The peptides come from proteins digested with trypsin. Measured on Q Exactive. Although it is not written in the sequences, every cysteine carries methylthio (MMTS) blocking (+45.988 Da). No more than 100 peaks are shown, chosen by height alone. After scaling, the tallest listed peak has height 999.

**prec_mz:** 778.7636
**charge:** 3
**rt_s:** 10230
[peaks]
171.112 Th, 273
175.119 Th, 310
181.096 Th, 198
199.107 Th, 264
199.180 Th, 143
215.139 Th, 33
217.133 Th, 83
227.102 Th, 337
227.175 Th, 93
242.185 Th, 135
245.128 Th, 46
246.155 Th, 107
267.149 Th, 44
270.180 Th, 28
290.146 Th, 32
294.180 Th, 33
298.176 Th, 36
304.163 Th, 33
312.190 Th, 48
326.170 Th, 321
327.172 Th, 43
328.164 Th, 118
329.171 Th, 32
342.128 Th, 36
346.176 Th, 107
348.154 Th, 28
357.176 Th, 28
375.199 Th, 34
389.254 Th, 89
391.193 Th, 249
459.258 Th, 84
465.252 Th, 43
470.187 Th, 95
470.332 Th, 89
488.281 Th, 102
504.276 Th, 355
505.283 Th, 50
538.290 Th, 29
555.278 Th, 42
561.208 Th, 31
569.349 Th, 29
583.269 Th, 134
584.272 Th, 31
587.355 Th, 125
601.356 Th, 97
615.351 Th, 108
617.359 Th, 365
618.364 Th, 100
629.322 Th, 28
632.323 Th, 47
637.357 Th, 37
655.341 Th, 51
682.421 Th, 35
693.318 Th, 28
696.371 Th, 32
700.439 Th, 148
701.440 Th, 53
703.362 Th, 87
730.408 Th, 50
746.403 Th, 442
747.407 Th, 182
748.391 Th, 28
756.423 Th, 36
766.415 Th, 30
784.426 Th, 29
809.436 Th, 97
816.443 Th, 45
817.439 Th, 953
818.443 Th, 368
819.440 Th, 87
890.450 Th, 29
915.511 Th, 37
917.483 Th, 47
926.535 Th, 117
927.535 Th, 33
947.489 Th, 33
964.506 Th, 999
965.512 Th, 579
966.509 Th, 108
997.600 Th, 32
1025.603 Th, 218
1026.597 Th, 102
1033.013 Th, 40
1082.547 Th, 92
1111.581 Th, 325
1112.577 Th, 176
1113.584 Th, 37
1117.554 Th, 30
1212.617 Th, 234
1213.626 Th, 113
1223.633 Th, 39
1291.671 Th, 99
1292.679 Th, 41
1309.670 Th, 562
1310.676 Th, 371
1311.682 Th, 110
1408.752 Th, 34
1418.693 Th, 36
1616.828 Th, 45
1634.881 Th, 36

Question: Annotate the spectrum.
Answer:
ion	m/z
y1	175.119
y2	290.146
y3	391.193
y4	504.276
y5	617.359
y6	746.403
y7	817.439
y8	964.506
y9	1111.581
y10	1212.617
y11	1309.670
y11^2+	655.341
y12	1408.752
b2	242.185
b3	389.254
b5	587.355
b5^2+	294.180
b6	700.439
b8	926.535
b9	1025.603
y8-NH3	947.489
y11-H2O	1291.671
y12-NH3^2+	696.371
y14-H2O	1616.828
b5-H2O	569.349
b6-H2O	682.421
a9	997.600
internal PT-CO	171.112
internal PT-H2O	181.096
internal PT	199.107
internal TL	215.139
internal FP-CO	217.133
internal PE	227.102
internal FP	245.128
internal VPT	298.176
internal PTL	312.190
internal PEV	326.170
internal FPT-H2O	328.164
internal FPT	346.176
internal FAE	348.154
internal FPTL	459.258
internal PTLPEV	637.357
internal PTFFAE	693.318
internal PEV M+1	327.172
internal FPT-H2O M+1	329.171
y4 M+1	505.283
y5 M+1	618.364
b6 M+1	701.440
y6 M+1	747.407
y7 M+1	818.443
y7 M+2	819.440
b8 M+1	927.535
y8 M+1	965.512
y8 M+2	966.509
b9 M+1	1026.597
y9 M+1	1112.577
y9 M+2	1113.584
y10 M+1	1213.626
y11-H2O M+1	1292.679
y11 M+1	1310.676
y11 M+2	1311.682

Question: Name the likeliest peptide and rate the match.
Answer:
- LKFPTLPEVPTFFAEILTDR: near certain, 99%
Probably mixed in: LLPEDQLPCTNVFSEILEAR, 3+, precursor 778.39. Ions: b2 227.175, y2 246.155, y3 375.199, y4 488.281, y6 730.408, b7 809.436